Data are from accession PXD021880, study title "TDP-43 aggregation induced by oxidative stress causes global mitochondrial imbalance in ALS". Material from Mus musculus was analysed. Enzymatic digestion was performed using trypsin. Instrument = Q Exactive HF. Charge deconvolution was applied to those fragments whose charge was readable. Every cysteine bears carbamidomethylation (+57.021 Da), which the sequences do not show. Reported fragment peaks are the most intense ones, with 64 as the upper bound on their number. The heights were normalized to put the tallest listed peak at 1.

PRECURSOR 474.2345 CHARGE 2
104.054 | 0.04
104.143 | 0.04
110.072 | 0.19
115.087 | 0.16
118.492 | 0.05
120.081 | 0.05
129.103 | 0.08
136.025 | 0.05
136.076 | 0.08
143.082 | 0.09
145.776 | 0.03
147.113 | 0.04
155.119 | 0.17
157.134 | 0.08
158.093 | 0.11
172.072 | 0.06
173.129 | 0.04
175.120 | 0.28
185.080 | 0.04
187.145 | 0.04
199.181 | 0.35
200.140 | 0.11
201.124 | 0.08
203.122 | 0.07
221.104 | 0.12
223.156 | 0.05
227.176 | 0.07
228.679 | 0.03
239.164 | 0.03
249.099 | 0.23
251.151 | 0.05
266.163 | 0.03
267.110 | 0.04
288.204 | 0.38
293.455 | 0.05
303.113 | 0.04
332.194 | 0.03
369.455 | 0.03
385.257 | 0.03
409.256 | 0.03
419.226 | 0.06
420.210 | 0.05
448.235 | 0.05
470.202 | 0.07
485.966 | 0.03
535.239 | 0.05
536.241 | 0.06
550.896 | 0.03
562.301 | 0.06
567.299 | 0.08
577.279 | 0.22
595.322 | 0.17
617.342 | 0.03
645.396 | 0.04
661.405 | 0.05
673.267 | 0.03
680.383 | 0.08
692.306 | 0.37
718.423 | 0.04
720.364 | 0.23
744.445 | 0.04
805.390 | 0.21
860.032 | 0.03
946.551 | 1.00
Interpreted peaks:
a2 115.087
b2 143.082
y1-NH3 158.093
y1 175.120
y2 288.204
y3 448.235
y4 577.279
y5 692.306
y6 805.390
Match: AALDECLR
Est. probability: 0.99
Mods: only the fixed ones
Calculated mass: 946.4542 Da
Precursor mass error: +0.2 ppm
Bond coverage: 6 of 7
Species: Mus musculus
Measured neutral mass: 946.454 Da
Order not fixed by the main ion series: none